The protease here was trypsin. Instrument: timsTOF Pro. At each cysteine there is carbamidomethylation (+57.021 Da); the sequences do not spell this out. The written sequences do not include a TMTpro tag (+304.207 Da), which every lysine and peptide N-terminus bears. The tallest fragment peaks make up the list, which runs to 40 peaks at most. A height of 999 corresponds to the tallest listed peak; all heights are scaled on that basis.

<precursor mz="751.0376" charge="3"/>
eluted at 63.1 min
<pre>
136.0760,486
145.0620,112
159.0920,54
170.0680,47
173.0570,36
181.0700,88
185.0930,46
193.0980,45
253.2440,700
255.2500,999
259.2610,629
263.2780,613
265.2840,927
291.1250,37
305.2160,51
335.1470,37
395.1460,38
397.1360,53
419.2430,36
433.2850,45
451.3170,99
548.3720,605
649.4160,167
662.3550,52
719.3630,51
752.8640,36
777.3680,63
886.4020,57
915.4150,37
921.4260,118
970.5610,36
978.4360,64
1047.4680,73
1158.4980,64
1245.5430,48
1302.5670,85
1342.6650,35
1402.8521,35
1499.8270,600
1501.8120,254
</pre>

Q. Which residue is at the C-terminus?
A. Lysine (K)

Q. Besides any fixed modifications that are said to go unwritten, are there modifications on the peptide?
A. No reportable modification.

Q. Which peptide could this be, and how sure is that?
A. GADNDGSGSESGYTTPK
ID confidence: 99%

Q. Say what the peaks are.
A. 548.3720 y2, 136.0760 Imm-Y, 649.4160 y3, 921.4260 b7, 451.3170 y1, 1047.4680 b9-H2O, 978.4360 b8, 777.3680 b5, 662.3550 b4, 305.2160 cleaved tag, 970.5610 y6

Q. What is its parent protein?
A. Nuclear FMR1 interacting protein 2 (LOC100757378, A0A8C2MPD8), residues 213 to 229; number of other genes with the same peptide: 1.

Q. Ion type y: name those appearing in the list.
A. y1, y2, y3 and y6.

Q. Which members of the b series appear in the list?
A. b4, b5, b7 and b8.